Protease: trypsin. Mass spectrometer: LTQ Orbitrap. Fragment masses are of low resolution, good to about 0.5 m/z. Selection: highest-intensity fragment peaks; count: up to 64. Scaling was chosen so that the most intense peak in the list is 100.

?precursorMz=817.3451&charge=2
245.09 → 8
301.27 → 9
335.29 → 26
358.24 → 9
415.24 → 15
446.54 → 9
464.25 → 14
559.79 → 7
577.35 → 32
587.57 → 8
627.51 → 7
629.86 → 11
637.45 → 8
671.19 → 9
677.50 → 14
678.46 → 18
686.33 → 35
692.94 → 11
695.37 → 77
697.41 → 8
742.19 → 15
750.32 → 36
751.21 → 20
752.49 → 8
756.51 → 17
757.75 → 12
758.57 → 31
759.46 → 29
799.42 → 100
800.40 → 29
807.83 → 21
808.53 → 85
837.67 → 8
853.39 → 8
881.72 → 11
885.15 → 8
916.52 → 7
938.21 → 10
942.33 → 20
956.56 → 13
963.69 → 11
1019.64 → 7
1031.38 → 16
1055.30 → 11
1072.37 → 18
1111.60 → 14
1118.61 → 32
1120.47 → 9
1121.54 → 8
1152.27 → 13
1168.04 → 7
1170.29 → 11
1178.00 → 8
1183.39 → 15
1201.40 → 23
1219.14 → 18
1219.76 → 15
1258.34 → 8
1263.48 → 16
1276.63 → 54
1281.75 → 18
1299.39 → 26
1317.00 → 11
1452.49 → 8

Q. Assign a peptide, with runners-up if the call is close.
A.
  DELGTSDS(+79.97)ATLESTK (confidence 0.90)
  DELGTS(+79.97)DSATLESTK (confidence 0.05)
Positional isomers that this scan does not fully resolve.

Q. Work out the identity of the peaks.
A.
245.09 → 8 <b2>
301.27 → 9 <none>
335.29 → 26 <y3>
358.24 → 9 <b3>
415.24 → 15 <b4>
446.54 → 9 <none>
464.25 → 14 <y4>
559.79 → 7 <y10²⁺>
577.35 → 32 <y5>
587.57 → 8 <none>
627.51 → 7 <none>
629.86 → 11 <none>
637.45 → 8 <none>
671.19 → 9 <none>
677.50 → 14 <none>
678.46 → 18 <y6>
686.33 → 35 <y13-H2O²⁺>
692.94 → 11 <none>
695.37 → 77 <y13²⁺>
697.41 → 8 <none>
742.19 → 15 <none>
750.32 → 36 <none>
751.21 → 20 <none>
752.49 → 8 <none>
756.51 → 17 <none>
757.75 → 12 <none>
758.57 → 31 <none>
759.46 → 29 <none>
799.42 → 100 <none>
800.40 → 29 <none>
807.83 → 21 <none>
808.53 → 85 <p-H2O²⁺>
837.67 → 8 <none>
853.39 → 8 <none>
881.72 → 11 <none>
885.15 → 8 <b8>
916.52 → 7 <y8>
938.21 → 10 <none>
942.33 → 20 <none>
956.56 → 13 <b9>
963.69 → 11 <none>
1019.64 → 7 <none>
1031.38 → 16 <y9>
1055.30 → 11 <none>
1072.37 → 18 <b11-H3PO4>
1111.60 → 14 <none>
1118.61 → 32 <y10>
1120.47 → 9 <none>
1121.54 → 8 <none>
1152.27 → 13 <none>
1168.04 → 7 <none>
1170.29 → 11 <none>
1178.00 → 8 <none>
1183.39 → 15 <none>
1201.40 → 23 <none>
1219.14 → 18 <none>
1219.76 → 15 <y11>
1258.34 → 8 <none>
1263.48 → 16 <none>
1276.63 → 54 <y12>
1281.75 → 18 <none>
1299.39 → 26 <b12>
1317.00 → 11 <none>
1452.49 → 8 <none>

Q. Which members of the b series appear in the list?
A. b2, b3, b4, b8, b9 and b12.

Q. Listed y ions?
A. y3, y4, y5, y6, y8, y9, y10, y11, y12 and y13.

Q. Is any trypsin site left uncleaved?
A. Missed sites: 0.

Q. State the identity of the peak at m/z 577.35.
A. The ion observed at m/z 577.35 is y5. It represents the last 5 residues (LESTK), charge 1+.